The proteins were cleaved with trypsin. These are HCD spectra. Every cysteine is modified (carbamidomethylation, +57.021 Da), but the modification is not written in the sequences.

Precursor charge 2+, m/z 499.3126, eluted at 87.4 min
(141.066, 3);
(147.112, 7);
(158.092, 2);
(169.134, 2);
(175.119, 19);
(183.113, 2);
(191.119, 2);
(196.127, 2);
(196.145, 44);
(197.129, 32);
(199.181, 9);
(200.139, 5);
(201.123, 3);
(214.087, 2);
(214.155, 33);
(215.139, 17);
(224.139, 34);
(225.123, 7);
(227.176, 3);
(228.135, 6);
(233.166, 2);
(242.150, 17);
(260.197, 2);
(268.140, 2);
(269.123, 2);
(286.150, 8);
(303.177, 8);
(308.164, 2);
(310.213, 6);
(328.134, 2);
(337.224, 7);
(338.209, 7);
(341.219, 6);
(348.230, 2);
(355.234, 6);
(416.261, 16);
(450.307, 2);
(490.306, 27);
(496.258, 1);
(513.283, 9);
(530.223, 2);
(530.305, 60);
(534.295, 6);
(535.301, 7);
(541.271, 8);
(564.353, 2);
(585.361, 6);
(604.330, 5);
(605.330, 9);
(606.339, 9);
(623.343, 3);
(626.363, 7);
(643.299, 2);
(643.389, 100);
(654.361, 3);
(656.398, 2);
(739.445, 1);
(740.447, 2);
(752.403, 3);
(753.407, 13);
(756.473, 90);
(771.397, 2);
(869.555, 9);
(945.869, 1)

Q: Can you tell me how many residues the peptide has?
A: The peptide has 8 residues.

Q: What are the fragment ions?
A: 158.092 y1-NH3; 175.119 y1; 199.181 internal LI-CO; 200.139 internal LN-CO; 214.155 a2; 224.139 b2-H2O; 225.123 b2-NH3; 227.176 internal LI; 228.135 internal LN; 242.150 b2; 286.150 y2-NH3; 303.177 y2; 337.224 b3-H2O; 338.209 b3-NH3; 341.219 internal ILN; 355.234 b3; 416.261 y3; 450.307 b4-H2O; 490.306 prec-H2O 2+; 513.283 y4-NH3; 530.305 y4; 564.353 b5-H2O; 626.363 y5-NH3; 643.389 y5; 739.445 y6-NH3; 756.473 y6; 869.555 y7

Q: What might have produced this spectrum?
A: QLILNIQR
Match confidence: 99%
Alternatives: none in contention

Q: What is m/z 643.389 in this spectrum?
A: The peak at m/z 643.389 is the ion y5, which here means the last 5 residues (LNIQR), charge 1+.

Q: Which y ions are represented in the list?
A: y1, y2, y3, y4, y5, y6 and y7.

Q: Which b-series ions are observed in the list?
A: b2 and b3.

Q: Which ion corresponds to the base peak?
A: The signal at m/z 643.389 corresponds to y5, namely the last 5 residues (LNIQR), charge 1+.